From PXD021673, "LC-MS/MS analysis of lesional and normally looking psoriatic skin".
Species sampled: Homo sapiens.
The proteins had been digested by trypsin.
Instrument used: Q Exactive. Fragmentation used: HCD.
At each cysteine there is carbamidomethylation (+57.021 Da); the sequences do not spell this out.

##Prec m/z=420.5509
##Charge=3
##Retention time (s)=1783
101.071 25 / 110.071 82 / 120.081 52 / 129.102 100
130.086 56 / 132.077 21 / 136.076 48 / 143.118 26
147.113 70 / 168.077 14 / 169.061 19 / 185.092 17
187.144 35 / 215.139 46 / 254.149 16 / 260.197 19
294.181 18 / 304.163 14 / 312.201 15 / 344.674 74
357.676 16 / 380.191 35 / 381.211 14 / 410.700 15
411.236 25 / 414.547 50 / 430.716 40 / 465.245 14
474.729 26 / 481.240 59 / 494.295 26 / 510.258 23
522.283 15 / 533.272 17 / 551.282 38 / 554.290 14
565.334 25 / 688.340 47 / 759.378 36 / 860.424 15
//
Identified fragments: [(147.113, "y1 +K"), (294.181, "y2 +F"), (551.282, "y4 +EQ"), (688.340, "y5 +H"), (344.674, "y5++"), (759.378, "y6 +A"), (380.191, "y6++"), (860.424, "y7 +T"), (430.716, "y7++"), (481.240, "y8++ +T"), (129.102, "y1-H2O"), (130.086, "y1-NH3"), (533.272, "y4-H2O"), (168.077, "b2-H2O"), (169.061, "b2-NH3"), (554.290, "b6-H2O"), (410.700, "b8-H2O++"), (474.729, "b9-H2O++"), (101.071, "a1"), (414.547, "precursor-H2O+++"), (187.144, "internal-LT-CO"), (215.139, "internal-LT"), (110.071, "imm. H"), (120.081, "imm. F")]
Proposed sequence: QGLTTAHEQFK
Reliability: very strong
Modifications: none; Molecular formula: C55H86N16O18; Theoretical neutral mass: 1258.6306 Da; Mass error: +0.2 ppm; Cleavages seen: 7 of 10; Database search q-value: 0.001; Organism: Homo sapiens; Cleavage: one end was not made by the enzyme; Residues the ladder does not order: Q1-L3, E8-Q9